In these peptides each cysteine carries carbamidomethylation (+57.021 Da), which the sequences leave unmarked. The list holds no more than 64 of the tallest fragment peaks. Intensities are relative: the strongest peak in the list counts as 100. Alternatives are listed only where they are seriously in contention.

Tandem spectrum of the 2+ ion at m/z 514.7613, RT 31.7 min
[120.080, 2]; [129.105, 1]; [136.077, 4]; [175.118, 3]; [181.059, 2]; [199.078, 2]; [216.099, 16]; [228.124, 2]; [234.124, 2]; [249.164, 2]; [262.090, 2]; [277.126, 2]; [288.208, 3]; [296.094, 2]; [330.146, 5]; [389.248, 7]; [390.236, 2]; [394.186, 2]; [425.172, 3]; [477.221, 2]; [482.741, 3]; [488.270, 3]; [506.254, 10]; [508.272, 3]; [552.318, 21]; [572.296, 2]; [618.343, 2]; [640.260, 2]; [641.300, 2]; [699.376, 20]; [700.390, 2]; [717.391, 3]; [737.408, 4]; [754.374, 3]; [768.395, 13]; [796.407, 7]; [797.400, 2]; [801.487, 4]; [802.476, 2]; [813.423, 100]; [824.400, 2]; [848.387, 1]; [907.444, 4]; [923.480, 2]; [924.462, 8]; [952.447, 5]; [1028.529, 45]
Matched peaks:
ion	m/z
y1 +R	175.12
y2 +L	288.21
y3 +T	389.25
y4 +Y	552.32
y5 +F	699.38
y6 +N	813.42
b2 +SQ	216.10
b3 +N	330.15
b5 +FY	640.26
y6-NH3	796.41
y7-H2O	923.48
y7-NH3	924.46
p-NH3++	506.25
imm F	120.08
imm Y	136.08
Peptide candidates:
#1 SQNFYTLR | almost certain
Calculated mass: 1027.5087 Da | Cleavages seen: 6 of 7 | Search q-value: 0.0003 | Neutral mass: 1027.508 Da

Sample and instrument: Peptides were produced with trypsin as the protease.